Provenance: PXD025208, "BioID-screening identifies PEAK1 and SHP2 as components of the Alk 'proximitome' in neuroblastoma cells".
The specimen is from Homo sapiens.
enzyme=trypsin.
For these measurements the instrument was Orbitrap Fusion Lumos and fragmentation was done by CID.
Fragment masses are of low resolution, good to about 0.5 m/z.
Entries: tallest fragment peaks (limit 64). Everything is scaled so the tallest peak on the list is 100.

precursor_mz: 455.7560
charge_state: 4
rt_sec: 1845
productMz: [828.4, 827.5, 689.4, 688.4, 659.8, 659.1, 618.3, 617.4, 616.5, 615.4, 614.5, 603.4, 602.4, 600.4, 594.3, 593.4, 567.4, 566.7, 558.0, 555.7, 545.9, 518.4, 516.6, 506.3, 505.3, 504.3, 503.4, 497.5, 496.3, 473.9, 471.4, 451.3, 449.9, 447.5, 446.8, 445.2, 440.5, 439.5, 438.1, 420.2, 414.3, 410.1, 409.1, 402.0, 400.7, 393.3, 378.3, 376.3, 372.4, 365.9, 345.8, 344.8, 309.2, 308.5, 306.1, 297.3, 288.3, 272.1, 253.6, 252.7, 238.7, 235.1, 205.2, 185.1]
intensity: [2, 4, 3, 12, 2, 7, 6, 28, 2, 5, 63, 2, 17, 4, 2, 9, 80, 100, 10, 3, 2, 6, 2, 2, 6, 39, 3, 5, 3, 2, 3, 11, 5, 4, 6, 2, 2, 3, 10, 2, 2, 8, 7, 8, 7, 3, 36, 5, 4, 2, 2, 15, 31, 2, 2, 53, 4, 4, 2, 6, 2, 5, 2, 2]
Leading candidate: (tmtpro)-AQLAPHAPHPSHPR, probability 99%
Formula: C75[13C]7H127N25[15N]2O20
Monoisotopic mass: 1818.9926 Da
Precursor error: +1.2 ppm
Intensity explained: 73%
From protein: Stromal interaction molecule 2 (STIM2, Q9P246)
Taxon: Homo sapiens
Precursor neutral mass: 1818.995 Da
Interpreted peaks: 272.1 y2 | 297.3 y5(2+) | 309.2 b3(2+) | 344.8 b4(2+) | 376.3 b1 | 378.3 y10(3+) | 402.0 y11(3+) | 409.1 y3 | 410.1 b9(3+) | 449.9 y8(2+) | 451.3 p-H2O(4+) | 496.3 y4 | 504.3 b2 | 505.3 b2+i | 518.4 y9(2+) | 558.0 y10-H2O(2+) | 566.7 y10(2+) | 593.4 y5 | 594.3 y5+i | 602.4 y11(2+) | 614.5 b9(2+) | 617.4 b3 | 618.3 b3+i | 659.1 y12(2+) | 688.4 b4 | 689.4 b4+i | 827.5 y7 | 828.4 y7+i